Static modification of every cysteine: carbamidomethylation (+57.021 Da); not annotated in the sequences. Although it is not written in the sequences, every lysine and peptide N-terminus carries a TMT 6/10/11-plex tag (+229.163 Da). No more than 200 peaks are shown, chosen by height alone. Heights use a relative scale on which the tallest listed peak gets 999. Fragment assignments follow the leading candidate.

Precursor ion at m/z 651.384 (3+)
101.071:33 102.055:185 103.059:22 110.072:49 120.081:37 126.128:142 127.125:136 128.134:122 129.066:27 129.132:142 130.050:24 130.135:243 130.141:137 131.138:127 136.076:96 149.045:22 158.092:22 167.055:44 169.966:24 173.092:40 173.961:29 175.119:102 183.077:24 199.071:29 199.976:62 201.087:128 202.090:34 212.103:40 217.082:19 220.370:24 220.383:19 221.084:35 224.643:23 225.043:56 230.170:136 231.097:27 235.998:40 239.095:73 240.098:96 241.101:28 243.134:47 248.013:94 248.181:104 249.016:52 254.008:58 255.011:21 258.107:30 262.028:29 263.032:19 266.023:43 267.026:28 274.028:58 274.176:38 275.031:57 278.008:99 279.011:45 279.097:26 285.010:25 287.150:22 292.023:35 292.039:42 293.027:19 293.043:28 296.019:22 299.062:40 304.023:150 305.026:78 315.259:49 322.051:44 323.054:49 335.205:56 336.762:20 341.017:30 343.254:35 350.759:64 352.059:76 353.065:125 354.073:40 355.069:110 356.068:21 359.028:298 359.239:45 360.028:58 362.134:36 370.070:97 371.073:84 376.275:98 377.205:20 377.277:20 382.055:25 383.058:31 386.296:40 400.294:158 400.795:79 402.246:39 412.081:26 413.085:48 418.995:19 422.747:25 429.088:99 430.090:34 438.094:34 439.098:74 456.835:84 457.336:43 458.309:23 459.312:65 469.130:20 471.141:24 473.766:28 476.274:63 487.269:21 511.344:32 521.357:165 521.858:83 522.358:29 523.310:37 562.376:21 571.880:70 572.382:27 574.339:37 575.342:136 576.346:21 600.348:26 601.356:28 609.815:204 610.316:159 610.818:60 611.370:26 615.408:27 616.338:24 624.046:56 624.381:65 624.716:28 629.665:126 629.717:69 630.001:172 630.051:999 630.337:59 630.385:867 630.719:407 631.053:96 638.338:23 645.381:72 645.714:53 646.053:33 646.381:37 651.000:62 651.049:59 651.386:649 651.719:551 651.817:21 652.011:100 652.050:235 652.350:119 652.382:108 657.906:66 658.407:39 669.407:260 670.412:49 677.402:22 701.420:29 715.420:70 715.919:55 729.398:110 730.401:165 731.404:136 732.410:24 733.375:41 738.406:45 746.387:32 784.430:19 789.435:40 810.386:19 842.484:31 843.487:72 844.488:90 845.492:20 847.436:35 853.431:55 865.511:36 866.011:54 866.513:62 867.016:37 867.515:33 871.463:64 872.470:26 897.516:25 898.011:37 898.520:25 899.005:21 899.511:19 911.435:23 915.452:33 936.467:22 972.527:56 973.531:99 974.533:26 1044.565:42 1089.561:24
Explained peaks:
376.275 → y1
523.310 → y2
638.338 → y3
810.386 → y5
911.435 → y6
350.759 → b2++
400.294 → b3++
456.835 → b4++
521.357 → b5++
571.880 → b6++
657.906 → b8++
715.420 → b9++
459.312 → y2-CH4SO
574.339 → y3-CH4SO
746.387 → y5-CH4SO
847.436 → y6-CH4SO
1089.561 → y8-CH4SO
630.051 → precursor-CH4SO+++
645.381 → precursor-H2O+++
651.386 → precursor+++
102.055 → Imm-E
230.170 → whole tag
126.128 → reporter
127.125 → reporter
128.134 → reporter
129.132 → reporter
130.135 → reporter
130.141 → reporter
131.138 → reporter
103.059 → Imm-E iso1
377.277 → y1 iso1
400.795 → b3++ iso1
457.336 → b4++ iso1
521.858 → b5++ iso1
522.358 → b5++ iso2
572.382 → b6++ iso1
630.385 → precursor-CH4SO+++ iso1
630.719 → precursor-CH4SO+++ iso2
631.053 → precursor-CH4SO+++ iso3
645.714 → precursor-H2O+++ iso1
646.053 → precursor-H2O+++ iso2
651.719 → precursor+++ iso1
652.050 → precursor+++ iso2
652.382 → precursor+++ iso3
658.407 → b8++ iso1
715.919 → b9++ iso1
Peptide matches:
1. KLVLETGDDM(+15.99)K 0.90
Share of listed intensity explained: 46% | Cleavages seen: 8 of 10 | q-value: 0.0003 | Measured neutral mass: 1951.130 Da | Stretches of unproven order: K1-L2, G7-D8
Probable second peptide in the scan: IM(+15.99)AGDFRPSDVDQVR [z=3] - y1 175.119, y3 402.246, y5 616.338, b5 733.375, y8 915.452

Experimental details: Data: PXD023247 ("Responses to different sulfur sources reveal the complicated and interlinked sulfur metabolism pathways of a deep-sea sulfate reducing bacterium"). The sample under study is from Oceanidesulfovibrio marinus. The sample: run type: fraction series; strain: CS1; material: cells. Enzyme used for proteolysis: trypsin. Spectra were acquired by HCD fragmentation; the instrument was Q Exactive Plus.